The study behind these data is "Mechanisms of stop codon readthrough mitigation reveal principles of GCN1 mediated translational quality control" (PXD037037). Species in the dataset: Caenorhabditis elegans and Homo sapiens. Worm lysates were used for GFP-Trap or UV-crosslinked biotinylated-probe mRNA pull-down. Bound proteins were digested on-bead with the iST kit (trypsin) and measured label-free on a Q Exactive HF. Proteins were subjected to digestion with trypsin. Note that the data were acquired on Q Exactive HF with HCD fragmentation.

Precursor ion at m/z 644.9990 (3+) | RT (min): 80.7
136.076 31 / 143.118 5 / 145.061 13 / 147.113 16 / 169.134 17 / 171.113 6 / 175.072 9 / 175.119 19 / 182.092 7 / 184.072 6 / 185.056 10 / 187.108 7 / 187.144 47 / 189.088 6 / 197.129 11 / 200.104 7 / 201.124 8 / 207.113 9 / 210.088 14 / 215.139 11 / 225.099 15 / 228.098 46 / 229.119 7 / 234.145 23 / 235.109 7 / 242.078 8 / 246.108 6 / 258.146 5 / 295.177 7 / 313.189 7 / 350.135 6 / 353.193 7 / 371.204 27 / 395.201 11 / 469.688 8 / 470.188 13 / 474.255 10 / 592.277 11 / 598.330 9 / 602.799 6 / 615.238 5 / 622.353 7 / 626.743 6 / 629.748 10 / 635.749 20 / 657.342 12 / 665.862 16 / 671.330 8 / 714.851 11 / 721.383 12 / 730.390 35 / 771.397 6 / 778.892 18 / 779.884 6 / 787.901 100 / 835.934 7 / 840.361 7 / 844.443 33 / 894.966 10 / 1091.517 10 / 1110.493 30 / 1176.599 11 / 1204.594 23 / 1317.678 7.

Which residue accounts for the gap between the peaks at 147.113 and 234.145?
Taking the difference yields 87.032, in agreement with serine (S), residue mass 87.032.

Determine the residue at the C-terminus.
K, lysine.

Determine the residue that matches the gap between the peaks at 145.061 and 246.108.
The gap equals 101.047 and corresponds to threonine (T), which has a residue mass of 101.048.

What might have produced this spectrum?
GSTIDESQRFTINLHSK
P(correct): 99%

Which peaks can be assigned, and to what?
147.113 -> y1, 234.145 -> y2, 371.204 -> y3, 598.330 -> y5, 622.353 -> y10^2, 665.862 -> y11^2, 730.390 -> y12^2, 787.901 -> y13^2, 844.443 -> y14^2, 894.966 -> y15^2, 145.061 -> b2, 246.108 -> b3, 353.193 -> y3-H2O, 721.383 -> y12-H2O^2, 778.892 -> y13-H2O^2, 835.934 -> y14-NH3^2, 228.098 -> b3-H2O, 187.144 -> int. TI-CO, 189.088 -> int. ST, 197.129 -> int. TI-H2O, 201.124 -> int. ID-CO, 215.139 -> int. TI, 225.099 -> int. HS, 229.119 -> int. ID

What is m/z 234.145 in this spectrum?
It is y2 at m/z 234.145: the last 2 residues (SK), charge 1+.

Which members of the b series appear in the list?
b2 and b3.